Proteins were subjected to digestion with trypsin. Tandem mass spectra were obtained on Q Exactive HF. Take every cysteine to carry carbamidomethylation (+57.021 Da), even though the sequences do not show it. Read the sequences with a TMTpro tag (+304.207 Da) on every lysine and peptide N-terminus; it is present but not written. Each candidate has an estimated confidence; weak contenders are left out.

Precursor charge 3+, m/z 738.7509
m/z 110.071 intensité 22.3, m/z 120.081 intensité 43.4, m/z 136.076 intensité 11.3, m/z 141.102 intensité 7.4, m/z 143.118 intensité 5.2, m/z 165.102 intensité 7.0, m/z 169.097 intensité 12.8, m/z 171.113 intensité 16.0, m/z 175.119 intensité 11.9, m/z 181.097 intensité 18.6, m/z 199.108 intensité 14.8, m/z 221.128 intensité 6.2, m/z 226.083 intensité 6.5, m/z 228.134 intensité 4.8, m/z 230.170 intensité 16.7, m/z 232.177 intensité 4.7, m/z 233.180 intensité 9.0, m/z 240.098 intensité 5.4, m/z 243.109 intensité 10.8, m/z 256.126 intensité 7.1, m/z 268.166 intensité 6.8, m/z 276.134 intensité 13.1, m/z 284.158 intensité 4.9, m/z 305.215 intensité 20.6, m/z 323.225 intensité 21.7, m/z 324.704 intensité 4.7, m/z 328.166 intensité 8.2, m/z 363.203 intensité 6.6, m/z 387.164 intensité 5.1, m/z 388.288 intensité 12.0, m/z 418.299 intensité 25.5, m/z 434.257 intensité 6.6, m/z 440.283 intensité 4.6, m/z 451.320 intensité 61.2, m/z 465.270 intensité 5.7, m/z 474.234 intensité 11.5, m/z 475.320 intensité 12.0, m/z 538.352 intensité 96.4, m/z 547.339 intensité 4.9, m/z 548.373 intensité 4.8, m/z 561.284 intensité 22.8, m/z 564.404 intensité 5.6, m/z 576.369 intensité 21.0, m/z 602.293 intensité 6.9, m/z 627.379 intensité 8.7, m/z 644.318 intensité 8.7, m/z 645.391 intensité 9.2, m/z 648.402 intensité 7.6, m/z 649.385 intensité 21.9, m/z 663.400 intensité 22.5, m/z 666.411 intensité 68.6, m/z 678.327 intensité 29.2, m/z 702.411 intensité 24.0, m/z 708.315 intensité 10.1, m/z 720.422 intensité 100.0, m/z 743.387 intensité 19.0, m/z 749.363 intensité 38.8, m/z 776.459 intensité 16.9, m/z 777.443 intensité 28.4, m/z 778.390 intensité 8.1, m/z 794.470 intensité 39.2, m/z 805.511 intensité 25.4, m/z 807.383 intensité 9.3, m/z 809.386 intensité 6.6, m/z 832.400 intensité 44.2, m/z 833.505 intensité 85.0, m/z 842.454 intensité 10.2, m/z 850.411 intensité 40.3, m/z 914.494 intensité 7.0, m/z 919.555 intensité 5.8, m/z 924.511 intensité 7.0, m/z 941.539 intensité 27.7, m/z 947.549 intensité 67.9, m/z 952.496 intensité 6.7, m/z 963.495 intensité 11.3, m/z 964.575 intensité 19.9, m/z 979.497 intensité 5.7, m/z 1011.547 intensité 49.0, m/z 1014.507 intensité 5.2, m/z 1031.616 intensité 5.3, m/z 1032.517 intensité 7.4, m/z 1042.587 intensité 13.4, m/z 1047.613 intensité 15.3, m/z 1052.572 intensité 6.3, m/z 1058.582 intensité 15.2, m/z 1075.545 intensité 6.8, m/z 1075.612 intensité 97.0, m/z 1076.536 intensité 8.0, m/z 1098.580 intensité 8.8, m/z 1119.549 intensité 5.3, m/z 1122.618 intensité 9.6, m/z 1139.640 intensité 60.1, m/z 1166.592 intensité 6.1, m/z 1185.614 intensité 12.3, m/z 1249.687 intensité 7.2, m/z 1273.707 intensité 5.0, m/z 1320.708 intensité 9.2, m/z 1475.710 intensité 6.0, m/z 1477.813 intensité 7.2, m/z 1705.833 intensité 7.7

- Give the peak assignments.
  451.320 y1 +K
538.352 y2 +S
666.411 y3 +Q
794.470 y4 +Q
941.539 y5 +F
1042.587 y6 +T
1139.640 y7 +P
418.299 b1 +L
475.320 b2 +G
576.369 b3 +T
663.400 b4 +S
720.422 b5 +G
833.505 b6 +L
947.549 b7 +N
1075.612 b8 +Q
1273.707 b10 +PT
648.402 y3-H2O
649.385 y3-NH3
324.704 y3-H2O^2+
776.459 y4-H2O
777.443 y4-NH3
924.511 y5-NH3
1122.618 y7-NH3
1249.687 y8-H2O
645.391 b4-H2O
702.411 b5-H2O
1058.582 b8-NH3
548.373 a3
805.511 a6
919.555 a7
1047.613 a8
143.118 int(GL-CO)
171.113 int(GL)
181.097 int(PT-H2O)
199.108 int(PT)
228.134 int(LN)
243.109 int(NQ)
276.134 int(FQ)
474.234 int(QPTF)
602.293 int(PTFQQ)
120.081 imm F
305.215 cleaved tag

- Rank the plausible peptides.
  1. LGTSGLNQPTFQQSK - 99%
Likely interfering peptide: EEDATLSSPAVVM(ox)PTMGR/3 at m/z 737.70, with y1 175.119, y5 561.284, b3 678.327, y6 708.315, b4 749.363, y7 807.383, b5 850.411, b6 963.495